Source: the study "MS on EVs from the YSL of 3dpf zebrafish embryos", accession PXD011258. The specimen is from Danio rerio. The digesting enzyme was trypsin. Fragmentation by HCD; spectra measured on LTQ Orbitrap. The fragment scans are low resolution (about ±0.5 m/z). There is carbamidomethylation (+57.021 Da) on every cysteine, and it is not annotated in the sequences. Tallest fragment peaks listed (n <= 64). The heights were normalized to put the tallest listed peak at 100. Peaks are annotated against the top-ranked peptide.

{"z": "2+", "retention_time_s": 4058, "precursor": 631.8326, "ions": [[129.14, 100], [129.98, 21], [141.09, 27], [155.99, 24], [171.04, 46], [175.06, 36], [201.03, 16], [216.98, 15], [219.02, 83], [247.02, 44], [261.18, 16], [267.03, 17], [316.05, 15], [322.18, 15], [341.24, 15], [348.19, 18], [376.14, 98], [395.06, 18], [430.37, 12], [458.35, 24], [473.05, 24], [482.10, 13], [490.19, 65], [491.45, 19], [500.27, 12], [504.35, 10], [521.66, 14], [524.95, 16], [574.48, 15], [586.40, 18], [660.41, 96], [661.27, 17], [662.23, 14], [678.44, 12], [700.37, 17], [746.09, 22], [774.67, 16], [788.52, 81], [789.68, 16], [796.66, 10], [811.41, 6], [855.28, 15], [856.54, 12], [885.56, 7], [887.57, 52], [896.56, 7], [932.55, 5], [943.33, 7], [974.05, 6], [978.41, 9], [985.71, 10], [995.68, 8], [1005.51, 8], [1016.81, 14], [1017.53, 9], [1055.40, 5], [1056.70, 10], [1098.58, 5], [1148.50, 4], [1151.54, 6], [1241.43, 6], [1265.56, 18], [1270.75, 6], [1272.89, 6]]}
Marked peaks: 376.14 b3, 660.41 y6, 219.02 a2, 788.52 y7, 490.19 y4, 887.57 y8, 247.02 b2, 175.06 y1, 348.19 a3, 586.40 y5-17, 395.06 y7(2+), 661.27 y6 isotope, 789.68 y7 isotope, 322.18 y2, 574.48 y10(2+)
Match: DMEVKGIPAFR (confidence 99%)
Chemical formula: C56H91N15O16S
Precursor mass error: +1.4 ppm
Cleavages seen: 8 of 10
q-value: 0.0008
Protein match: Lysosome membrane protein 2a (scarb2a, Q8JGR8)
Location: 289-299
Precursor neutral mass: 1261.651 Da